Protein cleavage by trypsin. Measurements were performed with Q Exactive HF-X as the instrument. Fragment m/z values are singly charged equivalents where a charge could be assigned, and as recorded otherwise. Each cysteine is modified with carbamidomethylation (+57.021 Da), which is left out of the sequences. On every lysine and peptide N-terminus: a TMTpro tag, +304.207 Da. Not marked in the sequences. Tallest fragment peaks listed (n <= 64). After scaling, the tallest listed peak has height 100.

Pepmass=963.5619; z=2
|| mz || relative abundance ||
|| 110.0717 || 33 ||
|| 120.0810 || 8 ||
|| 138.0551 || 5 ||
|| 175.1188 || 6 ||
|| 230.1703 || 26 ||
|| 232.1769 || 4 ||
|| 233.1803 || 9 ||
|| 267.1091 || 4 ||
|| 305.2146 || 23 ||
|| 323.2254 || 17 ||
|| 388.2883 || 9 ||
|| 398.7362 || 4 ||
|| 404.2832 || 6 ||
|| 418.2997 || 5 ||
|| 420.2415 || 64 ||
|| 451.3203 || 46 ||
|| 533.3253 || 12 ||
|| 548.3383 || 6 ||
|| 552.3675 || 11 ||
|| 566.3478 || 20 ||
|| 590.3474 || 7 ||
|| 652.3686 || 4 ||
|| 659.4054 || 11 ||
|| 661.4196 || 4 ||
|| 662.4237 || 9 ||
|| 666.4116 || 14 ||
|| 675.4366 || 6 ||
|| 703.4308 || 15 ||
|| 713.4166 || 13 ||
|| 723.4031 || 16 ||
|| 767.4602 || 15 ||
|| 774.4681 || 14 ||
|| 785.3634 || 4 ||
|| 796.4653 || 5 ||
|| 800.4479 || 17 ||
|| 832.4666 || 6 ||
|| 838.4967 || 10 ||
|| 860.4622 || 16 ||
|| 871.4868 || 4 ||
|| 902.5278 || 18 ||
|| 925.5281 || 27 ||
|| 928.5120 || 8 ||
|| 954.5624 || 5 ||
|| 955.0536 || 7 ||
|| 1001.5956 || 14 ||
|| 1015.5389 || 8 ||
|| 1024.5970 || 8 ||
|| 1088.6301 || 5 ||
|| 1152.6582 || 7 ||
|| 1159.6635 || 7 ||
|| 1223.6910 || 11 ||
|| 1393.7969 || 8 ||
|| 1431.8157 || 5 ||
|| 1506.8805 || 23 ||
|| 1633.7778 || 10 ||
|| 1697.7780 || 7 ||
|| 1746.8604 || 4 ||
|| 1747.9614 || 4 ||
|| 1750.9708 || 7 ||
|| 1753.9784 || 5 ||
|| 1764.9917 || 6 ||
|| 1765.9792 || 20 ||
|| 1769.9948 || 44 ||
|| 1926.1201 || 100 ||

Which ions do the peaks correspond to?
1926.1201 prec; 420.2415 b1; 451.3203 y1; 925.5281 y6; 305.2146 whole tag; 1506.8805 y12; 902.5278 b6; 703.4308 b4; 767.4602 y4; 1001.5956 b7; 774.4681 b5; 666.4116 y3; 533.3253 b2; 552.3675 y2; 1223.6910 y9; 838.4967 y5; 1024.5970 y7; 1393.7969 y11; 1152.6582 y8; 955.0536 prec-NH3++; 590.3474 b3; 1159.6635 b9; 675.4366 a4; 1088.6301 b8; 954.5624 prec-H2O++

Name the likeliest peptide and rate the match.
DLGLAQVSATNTK
ID confidence: 99%

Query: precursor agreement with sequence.
With a calculated m/z of 963.5612, the error comes to +0.7 ppm.

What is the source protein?
3-hydroxyisobutyrate dehydrogenase, mitochondrial (LOC103063101, A0A9F3QRK5), residues 131 to 143.

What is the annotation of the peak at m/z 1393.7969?
The ion y11 gives the peak at m/z 1393.7969; it corresponds to the last 11 residues (GLAQVSATNTK), charge 1+.

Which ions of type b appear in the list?
b1, b2, b3, b4, b5, b6, b7, b8 and b9.